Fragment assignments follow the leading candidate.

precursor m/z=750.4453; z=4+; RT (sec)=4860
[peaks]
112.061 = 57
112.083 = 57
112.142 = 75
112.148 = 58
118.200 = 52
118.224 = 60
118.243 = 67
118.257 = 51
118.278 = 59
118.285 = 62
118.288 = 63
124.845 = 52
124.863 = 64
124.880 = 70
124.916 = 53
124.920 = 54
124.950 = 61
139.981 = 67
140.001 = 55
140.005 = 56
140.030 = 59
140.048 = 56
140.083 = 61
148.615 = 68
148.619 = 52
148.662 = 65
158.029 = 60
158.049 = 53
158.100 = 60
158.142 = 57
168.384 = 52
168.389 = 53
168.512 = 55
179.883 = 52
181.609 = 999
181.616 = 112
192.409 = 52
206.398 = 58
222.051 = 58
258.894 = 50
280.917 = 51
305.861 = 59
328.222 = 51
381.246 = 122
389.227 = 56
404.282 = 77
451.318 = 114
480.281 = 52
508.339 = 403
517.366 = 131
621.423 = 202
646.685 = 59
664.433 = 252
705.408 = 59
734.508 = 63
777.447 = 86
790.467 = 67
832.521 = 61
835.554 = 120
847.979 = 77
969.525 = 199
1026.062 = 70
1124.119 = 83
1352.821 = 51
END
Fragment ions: y1+ +K[+304.2071] (451.318); y2+ +G (508.339); y3+ +I (621.423); y4+ +I (734.508); y5+ +T (835.554); b1+ +[+304.2071]-V (404.282); b2+ +I (517.366); b3+ +F (664.433); b5+ +PA (832.521); b9++ (790.467); b10++ +D (847.979); b12++ +QD (969.525); b13++ +L (1026.062); b15-H2O++ (1124.119); internal LIT (328.222)
Possible sequences:
1. [+304.2071]-VIFPAAEDK[+304.2071]DQDLITIIGK[+304.2071] - 99%
PTMs: a TMTpro tag on the N-terminus, a TMTpro tag on K9 and a TMTpro tag on K19 | Theoretical neutral mass: 2997.7572 Da | Precursor mass error: -1.7 ppm | Intensity explained: 33% | Cleavages seen: 13 of 18 | Source protein: Vigilin (HDLBP, Q00341) | Position in protein: 761-779 | Observed mass: 2997.752 Da | Residues whose order the peaks leave open: P4-A5, A6-K9, Q11-D12

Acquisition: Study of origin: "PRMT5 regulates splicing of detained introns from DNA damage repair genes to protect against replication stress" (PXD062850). Source species: Homo sapiens. Conditions of this sample: material: Merkel cell carcinoma cells. The peptides come from proteins digested with trypsin. These are HCD spectra acquired on Orbitrap Eclipse.